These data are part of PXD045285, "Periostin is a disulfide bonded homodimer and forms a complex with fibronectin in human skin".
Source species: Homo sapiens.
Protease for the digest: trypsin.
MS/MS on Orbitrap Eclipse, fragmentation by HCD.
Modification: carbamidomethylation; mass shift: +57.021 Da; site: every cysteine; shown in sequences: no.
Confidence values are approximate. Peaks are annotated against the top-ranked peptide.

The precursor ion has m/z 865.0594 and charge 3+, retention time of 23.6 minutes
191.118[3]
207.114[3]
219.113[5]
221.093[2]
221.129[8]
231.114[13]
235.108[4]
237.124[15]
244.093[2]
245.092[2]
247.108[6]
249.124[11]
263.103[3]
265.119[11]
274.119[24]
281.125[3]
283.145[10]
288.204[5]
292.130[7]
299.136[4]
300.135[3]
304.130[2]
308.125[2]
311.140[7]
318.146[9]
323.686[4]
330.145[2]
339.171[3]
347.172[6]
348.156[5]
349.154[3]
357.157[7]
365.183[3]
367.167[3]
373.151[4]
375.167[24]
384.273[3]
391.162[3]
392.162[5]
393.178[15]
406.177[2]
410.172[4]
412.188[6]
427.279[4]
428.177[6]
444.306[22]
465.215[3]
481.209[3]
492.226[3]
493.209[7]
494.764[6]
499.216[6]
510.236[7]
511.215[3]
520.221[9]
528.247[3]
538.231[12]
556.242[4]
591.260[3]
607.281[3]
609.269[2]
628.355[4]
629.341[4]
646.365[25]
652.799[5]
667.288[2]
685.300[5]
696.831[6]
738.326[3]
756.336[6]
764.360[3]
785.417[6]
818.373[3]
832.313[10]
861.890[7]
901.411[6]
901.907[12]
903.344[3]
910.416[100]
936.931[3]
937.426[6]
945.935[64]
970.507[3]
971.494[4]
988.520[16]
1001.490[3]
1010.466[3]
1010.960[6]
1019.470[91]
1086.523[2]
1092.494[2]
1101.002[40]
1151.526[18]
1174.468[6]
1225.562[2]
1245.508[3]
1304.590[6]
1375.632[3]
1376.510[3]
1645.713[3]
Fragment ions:
ion	m/z
y3 +IRR	444.31
y5 +SD	646.37
y5++	323.69
y8 +NLD	988.52
y8++	494.76
y11++ +AW(diox)D	696.83
y13++ +NE	818.37
y14++ +S	861.89
y15++ +P	910.42
y16++ +A	945.94
y17++ +F	1019.47
y18++ +Y	1101.00
y19++ +T	1151.53
b3 +GSF	292.13
b4 +T	393.18
b5 +Y	556.24
y3-NH3	427.28
y5-H2O	628.36
y5-NH3	629.34
y8-H2O	970.51
y8-NH3	971.49
y9-NH3	1086.52
y10-NH3	1304.59
y10-NH3++	652.80
y11-NH3	1375.63
y15-H2O++	901.41
y15-NH3++	901.91
y16-H2O++	936.93
y16-NH3++	937.43
y17-H2O++	1010.47
y17-NH3++	1010.96
y18-NH3++	1092.49
b3-H2O	274.12
b4-H2O	375.17
b5-H2O	538.23
b6-H2O	685.30
b7-H2O	756.34
a4	365.18
a5	528.25
internal FA-CO	191.12
internal SF-CO	207.11
internal FA	219.11
internal FT-CO	221.13
internal FT-H2O	231.11
internal SF	235.11
internal TY-CO	237.12
internal NE	244.09
internal TY-H2O	247.11
internal FT	249.12
internal TY	265.12
internal PSN-H2O	281.13
internal YF-CO	283.15
internal PSN	299.14
internal YF	311.14
internal FTY	412.19
internal PSNE	428.18
internal PSNEA	499.22
First choice: GSFTYFAPSNEAW(diox)DNLDSDIRR
Probability correct: 0.90
Calculated mass: 2592.1517 Da; Precursor error: +1.8 ppm; Bonds covered: 11 of 21; From protein: Periostin (POSTN, Q15063); Residues: 130-151; Order not fixed by the main ion series: G1-F3, N10-E11, A12-D14, N15-D17, S18-D19, I20-R22